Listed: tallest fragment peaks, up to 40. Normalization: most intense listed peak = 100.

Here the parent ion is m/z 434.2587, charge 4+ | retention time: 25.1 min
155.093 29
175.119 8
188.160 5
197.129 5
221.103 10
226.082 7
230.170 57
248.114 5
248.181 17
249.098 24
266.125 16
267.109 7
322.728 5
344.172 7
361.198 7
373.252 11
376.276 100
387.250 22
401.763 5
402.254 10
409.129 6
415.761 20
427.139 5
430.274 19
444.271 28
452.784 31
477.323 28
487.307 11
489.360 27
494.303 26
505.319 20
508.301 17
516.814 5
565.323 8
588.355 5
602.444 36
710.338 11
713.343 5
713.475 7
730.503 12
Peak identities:
230.170 cleaved tag
322.728 b2(2+)
376.276 y1
387.250 b3(2+)
415.761 b4(2+)
444.271 b5(2+)
477.323 y2
508.301 b6(2+)
565.323 b7(2+)
588.355 y3-NH3
Peptide: (+229.16)-K(+229.16)GEGGQNQTK(+229.16)
Posterior probability: 0.99
Close rivals: none found
PTMs: a TMT 6/10/11-plex tag on the N-terminus, a TMT 6/10/11-plex tag on K1 and a TMT 6/10/11-plex tag on K10; Formula: C65[13C]12H131N18[15N]3O23; Calculated monoisotopic mass: 1733.0040 Da; Error: +1.0 ppm; Bonds covered: 8 of 9; Residues the ladder does not order: K1-G2

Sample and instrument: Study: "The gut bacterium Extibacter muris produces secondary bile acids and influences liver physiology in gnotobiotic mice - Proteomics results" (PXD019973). The sample originates from Mus musculus. Proteolysis: trypsin. Data acquired on Q Exactive HF.